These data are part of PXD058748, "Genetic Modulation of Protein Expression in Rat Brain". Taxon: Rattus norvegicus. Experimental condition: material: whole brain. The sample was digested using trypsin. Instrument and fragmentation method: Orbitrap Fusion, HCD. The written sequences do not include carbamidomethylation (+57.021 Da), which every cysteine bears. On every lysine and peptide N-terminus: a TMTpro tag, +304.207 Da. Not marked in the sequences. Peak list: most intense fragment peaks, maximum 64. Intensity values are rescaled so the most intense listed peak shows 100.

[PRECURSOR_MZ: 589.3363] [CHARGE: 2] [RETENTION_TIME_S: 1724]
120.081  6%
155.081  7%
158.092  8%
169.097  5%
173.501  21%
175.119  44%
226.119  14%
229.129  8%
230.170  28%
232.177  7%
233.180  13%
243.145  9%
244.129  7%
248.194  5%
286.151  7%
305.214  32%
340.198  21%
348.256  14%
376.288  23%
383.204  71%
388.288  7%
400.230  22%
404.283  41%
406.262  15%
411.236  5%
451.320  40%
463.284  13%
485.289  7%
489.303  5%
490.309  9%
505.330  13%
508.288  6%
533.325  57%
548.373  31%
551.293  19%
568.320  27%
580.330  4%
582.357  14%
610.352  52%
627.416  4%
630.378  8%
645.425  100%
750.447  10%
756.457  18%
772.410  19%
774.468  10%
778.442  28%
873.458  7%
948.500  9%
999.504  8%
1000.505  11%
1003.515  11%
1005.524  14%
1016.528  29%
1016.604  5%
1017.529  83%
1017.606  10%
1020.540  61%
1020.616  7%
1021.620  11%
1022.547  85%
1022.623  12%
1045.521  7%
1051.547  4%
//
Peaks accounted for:
- 175.119: y1
- 400.230: y4
- 568.320: y6
- 772.410: y8
- 406.262: b1
- 463.284: b2
- 610.352: b3
- 778.442: b5
- 158.092: y1-NH3
- 229.129: y2-NH3
- 286.151: y3-NH3
- 383.204: y4-NH3
- 551.293: y6-NH3
- 582.357: a3
- 750.447: a5
- 580.330: prec-H2O^2+
- 226.119: internal-APG
- 120.081: immonium F
- 305.214: whole tag
Best hit: TGFPAPGAR, probability 0.99
Calculated mass: 1176.6576 Da | Mass error: +0.4 ppm | Matched intensity: 32% | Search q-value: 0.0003